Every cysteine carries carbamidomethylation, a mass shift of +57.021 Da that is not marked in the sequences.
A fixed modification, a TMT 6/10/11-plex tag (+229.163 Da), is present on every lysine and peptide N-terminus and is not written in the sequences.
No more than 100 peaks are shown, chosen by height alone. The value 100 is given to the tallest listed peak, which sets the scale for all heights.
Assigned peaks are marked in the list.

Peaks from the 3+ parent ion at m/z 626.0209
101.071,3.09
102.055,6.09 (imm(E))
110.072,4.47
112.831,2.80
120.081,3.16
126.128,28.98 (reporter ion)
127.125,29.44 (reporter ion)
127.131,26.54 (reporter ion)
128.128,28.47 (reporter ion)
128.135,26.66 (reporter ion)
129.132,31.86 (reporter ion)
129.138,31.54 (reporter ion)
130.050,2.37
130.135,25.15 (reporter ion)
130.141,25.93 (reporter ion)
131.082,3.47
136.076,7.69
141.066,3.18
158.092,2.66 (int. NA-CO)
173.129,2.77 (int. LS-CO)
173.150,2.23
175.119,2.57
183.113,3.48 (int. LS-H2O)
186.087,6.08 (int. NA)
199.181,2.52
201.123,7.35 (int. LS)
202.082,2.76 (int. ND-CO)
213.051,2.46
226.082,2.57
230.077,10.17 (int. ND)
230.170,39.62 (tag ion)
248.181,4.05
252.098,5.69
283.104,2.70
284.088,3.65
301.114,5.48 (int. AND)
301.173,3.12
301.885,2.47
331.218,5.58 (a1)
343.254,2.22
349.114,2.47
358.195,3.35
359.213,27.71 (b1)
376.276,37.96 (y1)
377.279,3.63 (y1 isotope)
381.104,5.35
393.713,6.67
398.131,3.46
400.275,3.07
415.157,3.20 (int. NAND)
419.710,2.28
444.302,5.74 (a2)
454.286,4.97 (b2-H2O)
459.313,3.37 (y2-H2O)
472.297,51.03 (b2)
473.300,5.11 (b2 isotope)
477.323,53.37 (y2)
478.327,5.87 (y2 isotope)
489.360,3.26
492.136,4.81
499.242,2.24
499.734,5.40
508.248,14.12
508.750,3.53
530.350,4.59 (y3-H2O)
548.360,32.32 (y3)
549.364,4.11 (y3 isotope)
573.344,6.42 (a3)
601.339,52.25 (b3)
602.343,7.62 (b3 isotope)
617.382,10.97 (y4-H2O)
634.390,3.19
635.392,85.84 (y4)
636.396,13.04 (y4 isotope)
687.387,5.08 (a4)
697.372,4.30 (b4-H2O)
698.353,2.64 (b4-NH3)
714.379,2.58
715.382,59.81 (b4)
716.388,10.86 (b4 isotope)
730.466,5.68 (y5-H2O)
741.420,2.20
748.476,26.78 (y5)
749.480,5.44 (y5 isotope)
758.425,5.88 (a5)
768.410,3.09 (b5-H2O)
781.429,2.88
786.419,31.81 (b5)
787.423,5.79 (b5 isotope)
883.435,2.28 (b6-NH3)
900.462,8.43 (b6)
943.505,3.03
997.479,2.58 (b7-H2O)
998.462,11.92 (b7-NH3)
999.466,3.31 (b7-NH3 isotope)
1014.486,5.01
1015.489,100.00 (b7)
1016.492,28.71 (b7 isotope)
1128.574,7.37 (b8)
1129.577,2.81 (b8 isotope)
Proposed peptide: ELENANDLLSATK
Est. probability: 99%
Explained intensity: 88% | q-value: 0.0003 | Source protein: Nucleoprotein TPR (Tpr, F6ZDS4) | Organism: Mus musculus | Observed mass: 1875.041 Da | Stretches of unproven order: none

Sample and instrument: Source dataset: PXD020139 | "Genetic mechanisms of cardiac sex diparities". The sample under study is from Mus musculus. Recorded for this sample: material: heart; mixed conditions: sexes and strains or genotypes in one TMT set; fraction: 3. Proteins were proteolysed with trypsin. The instrument was Q Exactive HF, and the fragmentation method was HCD.